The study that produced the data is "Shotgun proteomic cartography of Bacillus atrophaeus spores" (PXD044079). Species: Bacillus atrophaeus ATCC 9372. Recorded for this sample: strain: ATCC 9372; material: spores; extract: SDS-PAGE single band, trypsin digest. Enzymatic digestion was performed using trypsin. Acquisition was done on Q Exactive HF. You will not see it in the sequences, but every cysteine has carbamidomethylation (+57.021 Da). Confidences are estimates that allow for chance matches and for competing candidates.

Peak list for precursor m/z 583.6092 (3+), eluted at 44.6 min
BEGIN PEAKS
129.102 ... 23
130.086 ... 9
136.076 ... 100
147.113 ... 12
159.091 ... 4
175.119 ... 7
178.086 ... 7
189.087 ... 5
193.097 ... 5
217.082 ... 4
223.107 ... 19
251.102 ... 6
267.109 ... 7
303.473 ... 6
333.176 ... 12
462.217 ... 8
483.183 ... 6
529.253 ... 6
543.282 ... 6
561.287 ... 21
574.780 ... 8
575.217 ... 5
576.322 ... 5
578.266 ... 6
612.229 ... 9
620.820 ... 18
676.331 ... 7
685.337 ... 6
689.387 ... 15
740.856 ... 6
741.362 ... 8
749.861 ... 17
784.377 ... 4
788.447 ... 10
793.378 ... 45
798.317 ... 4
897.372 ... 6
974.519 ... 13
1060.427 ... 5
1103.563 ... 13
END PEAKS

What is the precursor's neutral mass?
1747.806 Da = 3 × (m/z − 1.00728).

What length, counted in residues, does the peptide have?
Residue count: 14.

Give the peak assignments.
mz,ion
147.113,y1
333.176,y3
462.217,y4
561.287,y5
689.387,y6
788.447,y7
974.519,y8
1103.563,y9
620.820,y10^2
685.337,y11^2
749.861,y12^2
793.378,y13^2
529.253,y13^3
251.102,b2
1060.427,b8
129.102,y1-18
130.086,y1-17
543.282,y5-18
676.331,y11-18^2
740.856,y12-18^2
784.377,y13-18^2
223.107,a2
189.087,internal SE-28
217.082,internal SE
267.109,internal EH
483.183,internal SEEH
136.076,Y immonium
159.091,W immonium
741.362,y12-18^2 isotope

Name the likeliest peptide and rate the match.
* YSEEHEWVKVEGEK (0.99)